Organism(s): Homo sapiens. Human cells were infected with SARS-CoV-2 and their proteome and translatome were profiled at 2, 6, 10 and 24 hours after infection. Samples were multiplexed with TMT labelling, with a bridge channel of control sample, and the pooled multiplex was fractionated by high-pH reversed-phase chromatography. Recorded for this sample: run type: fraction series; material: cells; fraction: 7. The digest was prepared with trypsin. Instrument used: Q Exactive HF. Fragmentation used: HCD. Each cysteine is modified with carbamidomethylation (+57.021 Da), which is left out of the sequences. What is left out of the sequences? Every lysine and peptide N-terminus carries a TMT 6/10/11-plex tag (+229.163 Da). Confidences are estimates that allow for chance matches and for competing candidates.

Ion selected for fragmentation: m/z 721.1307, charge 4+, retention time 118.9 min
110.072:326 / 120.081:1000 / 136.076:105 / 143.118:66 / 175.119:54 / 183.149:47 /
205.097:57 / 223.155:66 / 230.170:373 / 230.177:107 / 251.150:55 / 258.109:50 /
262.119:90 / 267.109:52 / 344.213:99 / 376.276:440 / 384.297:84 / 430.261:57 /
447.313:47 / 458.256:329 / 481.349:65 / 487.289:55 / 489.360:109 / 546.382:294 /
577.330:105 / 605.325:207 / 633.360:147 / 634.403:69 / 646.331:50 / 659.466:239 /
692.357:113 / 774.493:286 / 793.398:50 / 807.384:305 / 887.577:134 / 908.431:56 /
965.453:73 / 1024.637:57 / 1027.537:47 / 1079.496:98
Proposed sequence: NNFSDTGNFGFGIQEHIDLGIK
Chance of being right: 0.99
Theoretical neutral mass: 2880.4812 Da
Error: +4.3 ppm
Share of listed intensity explained: 84%
Protein: Large ribosomal subunit protein uL5 (RPL11, P62913)
Species: Homo sapiens
Residues the ladder does not order: F9-E15
Fragment annotation:
110.072: immonium H
120.081: immonium F
205.097: internal FG
223.155: internal HI-CO
230.170: tag ion
251.150: internal HI
258.109: internal QE
262.119: internal NF
267.109: internal EH
344.213: b1
376.276: y1
430.261: a2
458.256: b2
489.360: y2
546.382: y3
577.330: a3
605.325: b3
659.466: y4
692.357: b4
774.493: y5
807.384: b5
887.577: y6
908.431: b6
965.453: b7
1024.637: y7
1079.496: b8